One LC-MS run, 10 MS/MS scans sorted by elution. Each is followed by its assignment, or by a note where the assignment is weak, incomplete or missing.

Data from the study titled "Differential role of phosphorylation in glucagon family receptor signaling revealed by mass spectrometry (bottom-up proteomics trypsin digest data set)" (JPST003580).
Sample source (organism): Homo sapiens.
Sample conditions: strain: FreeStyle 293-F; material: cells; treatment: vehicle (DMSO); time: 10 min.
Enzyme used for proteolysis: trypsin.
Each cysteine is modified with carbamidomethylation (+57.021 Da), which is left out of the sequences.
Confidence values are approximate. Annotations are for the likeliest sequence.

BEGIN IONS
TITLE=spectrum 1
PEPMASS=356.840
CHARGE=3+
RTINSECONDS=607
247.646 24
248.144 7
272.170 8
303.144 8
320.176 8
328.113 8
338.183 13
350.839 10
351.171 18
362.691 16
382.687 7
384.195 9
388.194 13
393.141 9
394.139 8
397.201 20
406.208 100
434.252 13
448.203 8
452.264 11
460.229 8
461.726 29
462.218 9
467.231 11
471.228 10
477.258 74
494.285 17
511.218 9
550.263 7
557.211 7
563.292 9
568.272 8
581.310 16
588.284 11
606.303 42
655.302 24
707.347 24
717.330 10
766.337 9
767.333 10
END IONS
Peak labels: y6++ = 406.208 | y3-NH3 = 477.258 | y4-NH3 = 606.303 | y7-H2O++ = 461.726 | y5-NH3 = 707.347 | y3++ = 247.646 | y6-H2O++ = 397.201 | precursor-NH3+++ = 351.171 | y3 = 494.285 | y5++ = 362.691 | precursor-H2O+++ = 350.839 | y7-NH3++ = 462.218 | b3-NH3 = 328.113 | internal TEYR = 550.263 | b5-H2O = 557.211
First choice: QESTEYRR, very likely, 90%
Bonds covered: 3 of 7; Stretches of unproven order: Q1-E2, T4-E5, Y6-R8

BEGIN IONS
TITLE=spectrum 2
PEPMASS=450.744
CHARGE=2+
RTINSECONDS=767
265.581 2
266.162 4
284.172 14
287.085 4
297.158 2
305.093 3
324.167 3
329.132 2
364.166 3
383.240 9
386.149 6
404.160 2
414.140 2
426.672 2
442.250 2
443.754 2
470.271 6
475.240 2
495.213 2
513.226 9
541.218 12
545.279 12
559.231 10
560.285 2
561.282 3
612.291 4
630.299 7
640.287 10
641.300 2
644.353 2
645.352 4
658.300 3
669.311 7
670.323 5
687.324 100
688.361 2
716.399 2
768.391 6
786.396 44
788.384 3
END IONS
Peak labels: no assignments
First choice: unassigned
A peptide near this m/z would explain some peaks: IVGCSVHK [z=2] - y2 = 284.172 | y3 = 383.240 | y4 = 470.271 | y5 = 630.299 | y6 = 687.324 | y7 = 786.396

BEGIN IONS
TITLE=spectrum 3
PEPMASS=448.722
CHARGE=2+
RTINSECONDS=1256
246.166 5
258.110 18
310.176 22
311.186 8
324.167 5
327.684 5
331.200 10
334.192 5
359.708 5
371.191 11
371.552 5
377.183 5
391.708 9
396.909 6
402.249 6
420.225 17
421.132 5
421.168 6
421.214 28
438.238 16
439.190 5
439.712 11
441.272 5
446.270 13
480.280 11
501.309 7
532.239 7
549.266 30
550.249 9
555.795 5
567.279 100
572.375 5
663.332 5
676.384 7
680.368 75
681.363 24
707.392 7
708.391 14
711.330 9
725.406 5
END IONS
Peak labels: y4 = 567.279 | y5 = 680.368 | y4-H2O = 549.266 | y3-NH3 = 421.214 | y2 = 310.176 | internal EQ = 258.110 | y3-H2O = 420.225 | y3 = 438.238 | internal IEQ = 371.191 | precursor-H2O++ = 439.712 | y4-NH3 = 550.249 | y5-NH3 = 663.332
First choice: DTIEQYK, near certain, 99%
Bonds covered: 4 of 6; Stretches of unproven order: D1-T2, Y6-K7

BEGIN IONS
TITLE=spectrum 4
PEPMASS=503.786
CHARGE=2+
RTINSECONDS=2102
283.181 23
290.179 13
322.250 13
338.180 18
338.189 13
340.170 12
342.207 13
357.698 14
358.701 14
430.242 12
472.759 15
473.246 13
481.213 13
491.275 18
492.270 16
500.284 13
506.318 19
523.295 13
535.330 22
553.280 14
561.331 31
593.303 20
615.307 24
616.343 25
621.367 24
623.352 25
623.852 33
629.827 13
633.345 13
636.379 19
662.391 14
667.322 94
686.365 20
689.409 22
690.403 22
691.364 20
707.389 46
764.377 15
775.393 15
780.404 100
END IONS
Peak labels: y7 = 780.404 | y6 = 667.322 | y4 = 553.280 | b3-H2O = 322.250
First choice: ILLGGYQSR, toss-up, 55%

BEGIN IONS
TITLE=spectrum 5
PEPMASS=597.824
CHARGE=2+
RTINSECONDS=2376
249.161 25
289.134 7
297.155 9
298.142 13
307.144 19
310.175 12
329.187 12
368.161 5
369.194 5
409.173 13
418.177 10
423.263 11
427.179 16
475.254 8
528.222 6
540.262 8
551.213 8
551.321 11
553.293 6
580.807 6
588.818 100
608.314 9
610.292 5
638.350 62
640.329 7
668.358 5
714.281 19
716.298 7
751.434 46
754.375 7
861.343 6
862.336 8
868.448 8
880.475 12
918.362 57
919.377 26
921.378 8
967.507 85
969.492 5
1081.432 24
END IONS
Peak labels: precursor-H2O++ = 588.818 | y8 = 967.507 | y5 = 638.350 | y6 = 751.434 | b4-NH3 = 427.179 | b3-NH3 = 298.142 | y2 = 310.175 | y7 = 880.475 | y3 = 423.263 | y4 = 551.321 | b3-H2O = 297.155 | b5-NH3 = 540.262 | y8-H2O++ = 475.254 | b8-NH3 = 868.448 | b7-H2O = 754.375
First choice: QVSELSQLYK, near certain, 99%
Bonds covered: 7 of 9; Stretches of unproven order: Q1-V2, Y9-K10
Likely co-fragmented peptide: IYGFYDECK [z=2] - y2 = 307.144 | y4 = 551.213 | y5 = 714.281 | y6 = 861.343 | y7 = 918.362 | y8 = 1081.432

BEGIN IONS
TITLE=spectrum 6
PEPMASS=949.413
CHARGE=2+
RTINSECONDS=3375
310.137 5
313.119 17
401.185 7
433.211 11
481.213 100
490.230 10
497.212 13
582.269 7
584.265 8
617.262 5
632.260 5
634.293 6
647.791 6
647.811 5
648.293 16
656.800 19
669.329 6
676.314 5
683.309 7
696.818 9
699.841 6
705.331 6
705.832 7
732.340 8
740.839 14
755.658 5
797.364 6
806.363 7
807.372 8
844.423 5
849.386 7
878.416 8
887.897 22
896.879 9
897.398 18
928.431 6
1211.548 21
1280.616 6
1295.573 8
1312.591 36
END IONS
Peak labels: no assignments
First choice: none found

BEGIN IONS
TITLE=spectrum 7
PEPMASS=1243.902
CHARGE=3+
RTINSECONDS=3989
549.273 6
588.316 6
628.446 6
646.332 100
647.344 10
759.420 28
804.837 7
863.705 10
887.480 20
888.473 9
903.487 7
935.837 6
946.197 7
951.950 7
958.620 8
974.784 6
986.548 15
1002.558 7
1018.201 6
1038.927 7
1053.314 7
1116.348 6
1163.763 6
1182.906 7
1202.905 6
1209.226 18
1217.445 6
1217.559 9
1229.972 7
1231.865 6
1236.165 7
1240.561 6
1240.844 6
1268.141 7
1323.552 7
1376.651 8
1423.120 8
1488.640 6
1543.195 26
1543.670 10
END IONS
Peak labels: y5 = 646.332 | y6 = 759.420 | y7 = 887.480 | y8 = 986.548
First choice: LTHNCLNFDFIGTSTDESSDDLCTVQIPTSWR, toss-up, 60%

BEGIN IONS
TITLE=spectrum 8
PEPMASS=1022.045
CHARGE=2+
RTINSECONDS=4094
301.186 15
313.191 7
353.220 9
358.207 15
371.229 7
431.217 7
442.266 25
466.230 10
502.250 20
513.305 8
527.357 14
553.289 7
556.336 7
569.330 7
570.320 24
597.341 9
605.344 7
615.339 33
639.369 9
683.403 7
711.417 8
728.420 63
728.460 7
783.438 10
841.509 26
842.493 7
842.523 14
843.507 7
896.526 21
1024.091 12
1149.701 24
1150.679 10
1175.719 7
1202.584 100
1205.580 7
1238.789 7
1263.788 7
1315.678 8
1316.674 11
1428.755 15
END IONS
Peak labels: y11 = 1202.584 | b7 = 728.420 | b6 = 615.339 | b8 = 841.509 | b5 = 502.250 | y13 = 1428.755 | y12 13C = 1316.674 | y12 = 1315.678 | internal VTGL = 371.229 | internal TSEL = 431.217
First choice: ATSELILLPVTGLECVGDR, toss-up, 60%

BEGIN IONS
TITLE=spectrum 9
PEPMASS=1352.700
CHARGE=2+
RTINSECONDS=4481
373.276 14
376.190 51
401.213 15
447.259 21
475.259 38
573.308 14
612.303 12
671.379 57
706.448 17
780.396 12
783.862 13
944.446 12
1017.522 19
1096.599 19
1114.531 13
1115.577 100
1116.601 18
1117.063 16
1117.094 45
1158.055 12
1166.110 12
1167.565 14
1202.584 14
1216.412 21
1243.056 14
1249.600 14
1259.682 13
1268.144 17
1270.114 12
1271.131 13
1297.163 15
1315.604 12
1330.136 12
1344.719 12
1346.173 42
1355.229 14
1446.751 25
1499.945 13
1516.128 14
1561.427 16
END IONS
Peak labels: y20++ = 1115.577 | b6 = 671.379 | b3 = 376.190 | b4 = 475.259 | a4 = 447.259 | y18++ = 1017.522 | b10 = 1096.599 | y6 = 706.448 | y3 = 373.276 | b11 = 1259.682
First choice: FDLVPVPTNLYGDFFTGDAYVILK, very likely, 90%
Bonds covered: 7 of 23; Stretches of unproven order: F1-L3, P5-V6, P7-L10, G12-D18, A19-V21, I22-K24

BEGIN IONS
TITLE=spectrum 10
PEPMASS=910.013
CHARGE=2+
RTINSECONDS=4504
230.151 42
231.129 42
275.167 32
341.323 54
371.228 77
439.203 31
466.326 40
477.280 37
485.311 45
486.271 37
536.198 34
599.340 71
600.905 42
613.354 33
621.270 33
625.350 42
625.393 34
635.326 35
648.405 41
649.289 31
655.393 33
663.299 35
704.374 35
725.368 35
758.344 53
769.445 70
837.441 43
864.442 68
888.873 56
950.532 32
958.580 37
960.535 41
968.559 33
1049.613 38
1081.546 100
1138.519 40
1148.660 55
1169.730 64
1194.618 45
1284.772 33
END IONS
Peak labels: no assignments
First choice: unassigned